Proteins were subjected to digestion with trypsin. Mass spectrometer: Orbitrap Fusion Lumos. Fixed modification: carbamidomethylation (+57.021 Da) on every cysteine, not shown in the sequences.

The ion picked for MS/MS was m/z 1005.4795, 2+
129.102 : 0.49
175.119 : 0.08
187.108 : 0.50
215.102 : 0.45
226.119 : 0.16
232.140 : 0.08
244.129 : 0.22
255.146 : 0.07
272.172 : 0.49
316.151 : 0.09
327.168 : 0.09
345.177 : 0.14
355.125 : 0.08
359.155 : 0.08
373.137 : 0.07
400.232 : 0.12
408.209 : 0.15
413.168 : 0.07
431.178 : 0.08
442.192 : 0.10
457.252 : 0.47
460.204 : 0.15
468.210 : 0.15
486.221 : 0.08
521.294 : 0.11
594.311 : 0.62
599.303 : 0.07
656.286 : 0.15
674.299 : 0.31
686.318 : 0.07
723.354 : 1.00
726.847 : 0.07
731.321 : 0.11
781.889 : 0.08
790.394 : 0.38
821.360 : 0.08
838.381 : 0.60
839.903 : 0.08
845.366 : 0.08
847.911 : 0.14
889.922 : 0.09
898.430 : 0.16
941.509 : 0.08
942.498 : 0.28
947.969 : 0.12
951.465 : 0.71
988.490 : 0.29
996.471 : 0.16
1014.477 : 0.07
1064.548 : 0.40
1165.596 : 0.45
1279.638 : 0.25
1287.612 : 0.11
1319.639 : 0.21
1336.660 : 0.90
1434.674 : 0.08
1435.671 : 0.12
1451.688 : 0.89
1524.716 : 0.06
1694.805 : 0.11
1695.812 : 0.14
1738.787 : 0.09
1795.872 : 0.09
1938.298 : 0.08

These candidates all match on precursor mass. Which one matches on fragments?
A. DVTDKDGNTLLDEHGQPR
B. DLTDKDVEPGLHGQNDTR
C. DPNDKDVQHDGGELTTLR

Final answer: A, DVTDKDGNTLLDEHGQPR.

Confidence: 0.99
Peak assignments: 723.35 -> y6 | 1336.66 -> y12 | 1451.69 -> y13 | 951.47 -> y8 | 594.31 -> y5 | 838.38 -> y7 | 187.11 -> a2 | 272.17 -> y2 | 457.25 -> y4 | 215.10 -> b2 | 1165.60 -> y10 | 1064.55 -> y9 | 790.39 -> y14++ | 674.30 -> b6 | 1279.64 -> y11 | 244.13 -> int. DK | 1319.64 -> y12-NH3 | 226.12 -> int. QP | 898.43 -> y16++ | 996.47 -> p-H2O++ | 656.29 -> b6-H2O | 460.20 -> int. TDKD | 1695.81 -> y15 iso1 | 345.18 -> int. TDK | 847.91 -> y15++ | 947.97 -> y17++ | 1435.67 -> y13-NH3 iso1 | 400.23 -> y3 | 731.32 -> b7 | 1694.81 -> y15 | 1287.61 -> b12 | 316.15 -> b3 | 889.92 -> y16-NH3++ | 327.17 -> int. TDK-H2O | 1738.79 -> b16 | 1795.87 -> y16 | 431.18 -> b4 | 845.37 -> b8 | 175.12 -> y1 | 821.36 -> y7-NH3 | 1434.67 -> y13-NH3 | 359.16 -> int. DKD | 781.89 -> y14-NH3++ | 413.17 -> b4-H2O | 255.15 -> y2-NH3